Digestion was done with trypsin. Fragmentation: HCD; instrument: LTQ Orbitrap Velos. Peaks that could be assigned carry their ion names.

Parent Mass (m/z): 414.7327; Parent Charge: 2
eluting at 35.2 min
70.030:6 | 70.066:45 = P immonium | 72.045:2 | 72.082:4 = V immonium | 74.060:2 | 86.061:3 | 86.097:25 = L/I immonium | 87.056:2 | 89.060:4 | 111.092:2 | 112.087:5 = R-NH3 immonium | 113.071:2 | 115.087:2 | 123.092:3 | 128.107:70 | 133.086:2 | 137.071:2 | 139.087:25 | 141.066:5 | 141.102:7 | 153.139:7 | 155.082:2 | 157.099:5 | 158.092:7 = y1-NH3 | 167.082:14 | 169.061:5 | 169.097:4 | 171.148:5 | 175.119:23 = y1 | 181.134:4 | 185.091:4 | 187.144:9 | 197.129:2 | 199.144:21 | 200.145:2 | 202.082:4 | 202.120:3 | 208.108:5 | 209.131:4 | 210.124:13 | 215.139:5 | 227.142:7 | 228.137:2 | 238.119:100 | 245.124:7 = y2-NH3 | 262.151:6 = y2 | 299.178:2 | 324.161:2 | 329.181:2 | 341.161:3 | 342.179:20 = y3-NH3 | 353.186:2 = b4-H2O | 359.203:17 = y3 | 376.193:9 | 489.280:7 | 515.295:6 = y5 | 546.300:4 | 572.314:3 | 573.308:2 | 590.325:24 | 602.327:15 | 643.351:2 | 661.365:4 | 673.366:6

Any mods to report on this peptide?
No.

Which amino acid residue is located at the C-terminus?
Arginine (R)

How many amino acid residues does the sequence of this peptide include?
Its length is 8 residues.

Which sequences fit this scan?
LAEGVPSR
Chance of being right: 95%

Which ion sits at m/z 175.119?
The ion observed at m/z 175.119 is y1. It represents the last residue (R), charge 1+.

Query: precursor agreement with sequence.
The theoretical value, m/z 414.7323, yields a relative error of +0.9 ppm.

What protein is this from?
Immunoglobulin kappa variable 14-130 (Igkv14-130, A0A0G2JF45), residues 76 to 83 (not unique: other genes encoding it, 2).